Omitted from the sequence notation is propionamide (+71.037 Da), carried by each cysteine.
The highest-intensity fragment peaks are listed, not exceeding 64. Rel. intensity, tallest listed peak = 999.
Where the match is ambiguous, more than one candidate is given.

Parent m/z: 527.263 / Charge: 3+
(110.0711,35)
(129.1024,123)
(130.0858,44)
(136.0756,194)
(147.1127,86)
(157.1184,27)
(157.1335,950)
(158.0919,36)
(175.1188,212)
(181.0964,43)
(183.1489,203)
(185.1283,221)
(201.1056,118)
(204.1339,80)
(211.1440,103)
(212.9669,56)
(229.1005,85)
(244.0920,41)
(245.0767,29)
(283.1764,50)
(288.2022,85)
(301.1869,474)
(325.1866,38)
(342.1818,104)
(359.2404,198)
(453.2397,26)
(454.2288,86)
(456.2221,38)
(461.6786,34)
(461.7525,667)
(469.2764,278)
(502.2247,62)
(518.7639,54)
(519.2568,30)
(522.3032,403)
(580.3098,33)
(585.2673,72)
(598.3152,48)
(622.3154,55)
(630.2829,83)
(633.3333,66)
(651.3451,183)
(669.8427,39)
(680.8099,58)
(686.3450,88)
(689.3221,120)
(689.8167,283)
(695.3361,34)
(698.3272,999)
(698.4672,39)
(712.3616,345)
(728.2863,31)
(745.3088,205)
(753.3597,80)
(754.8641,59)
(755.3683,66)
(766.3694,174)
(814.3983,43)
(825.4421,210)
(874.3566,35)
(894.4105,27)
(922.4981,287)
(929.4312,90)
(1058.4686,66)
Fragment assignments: y(1) = 175.1188, y(2) = 288.2022, y(3) = 359.2404, y(4) = 522.3032, y(5) = 651.3451, y(6) = 766.3694, y(11)²⁺ = 698.3272, y(12)²⁺ = 754.8641, b(2) = 185.1283, b(6) = 686.3450, b(7) = 814.3983, b(8) = 929.4312, b(9) = 1058.4686, y(1)-NH3 = 158.0919, y(5)-H2O = 633.3333, y(11)-H2O²⁺ = 689.3221, y(11)-NH3²⁺ = 689.8167, a(2) = 157.1335, int. QD = 244.0920, int. DE = 245.0767, int. SREE = 502.2247, imm(Y) = 136.0756, y(12)²⁺ M+1 = 755.3683
Rank 1: AISREEQDEYALR
P(correct): 0.99
PTMs: none
Chemical formula: C66H106N20O25
Calculated monoisotopic mass: 1578.7638 Da
Matched intensity: 51%
Bonds covered: 9 of 12
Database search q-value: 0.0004
Source protein: Trifunctional enzyme subunit beta, mitochondrial (HADHB, O46629)
Neutral mass: 1578.767 Da

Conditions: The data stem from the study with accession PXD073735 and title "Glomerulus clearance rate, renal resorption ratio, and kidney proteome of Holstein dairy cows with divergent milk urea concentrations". The sample analysed here came from Bos taurus. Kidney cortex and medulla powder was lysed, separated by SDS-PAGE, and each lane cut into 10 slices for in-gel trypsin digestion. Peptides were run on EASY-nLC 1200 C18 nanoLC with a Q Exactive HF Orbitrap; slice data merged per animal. Peptides were produced with trypsin as the protease. Run on Q Exactive HF.